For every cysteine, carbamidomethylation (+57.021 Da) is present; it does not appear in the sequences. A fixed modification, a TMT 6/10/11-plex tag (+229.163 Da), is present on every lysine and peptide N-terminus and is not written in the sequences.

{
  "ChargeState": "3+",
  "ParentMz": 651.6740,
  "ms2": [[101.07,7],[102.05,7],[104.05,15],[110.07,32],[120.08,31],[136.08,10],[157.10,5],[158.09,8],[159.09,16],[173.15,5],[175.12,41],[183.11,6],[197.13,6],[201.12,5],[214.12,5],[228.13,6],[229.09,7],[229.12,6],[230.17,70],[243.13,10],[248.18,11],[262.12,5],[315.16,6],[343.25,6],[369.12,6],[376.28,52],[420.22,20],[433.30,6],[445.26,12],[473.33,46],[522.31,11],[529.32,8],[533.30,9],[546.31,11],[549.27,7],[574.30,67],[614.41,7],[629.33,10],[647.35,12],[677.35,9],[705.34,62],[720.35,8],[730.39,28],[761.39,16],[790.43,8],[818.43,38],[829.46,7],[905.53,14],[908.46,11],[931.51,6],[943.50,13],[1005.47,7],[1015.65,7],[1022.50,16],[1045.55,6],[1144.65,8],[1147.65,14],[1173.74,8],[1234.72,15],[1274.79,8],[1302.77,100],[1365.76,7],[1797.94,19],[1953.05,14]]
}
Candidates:
- TNEMLLNFNNLSSAR [99%]
Molecular formula: C80[13C]4H138N23[15N]O27S; Calculated mass: 1951.9989 Da; Matched intensity: 46%; Neutral mass: 1952.000 Da; Order taken from the database: T1-N2, S12-A14
Explained peaks:
ion	m/z
y1	175.12
y4	420.22
y5	533.30
y6	647.35
y7	761.39
y8	908.46
y9	1022.50
b2	445.26
b3	574.30
b4	705.34
b5	818.43
b6	931.51
b7	1045.55
y1-NH3	158.09
y9-NH3	1005.47
a3	546.31
a4	677.35
a5	790.43
NLS internal	315.16
immonium E	102.05
immonium M	104.05
immonium F	120.08
tag ion	230.17

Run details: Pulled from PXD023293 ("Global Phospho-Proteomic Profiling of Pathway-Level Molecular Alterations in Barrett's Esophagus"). The sample was prepared from Homo sapiens. Sample conditions: material: esophageal biopsy; multiplexed: Barrett's esophagus, paired adjacent normal and non-Barrett's control biopsies. The digest was prepared with trypsin. Run on Q Exactive HF-X. The software merged each recognised isotope cluster into one peak at charge 1.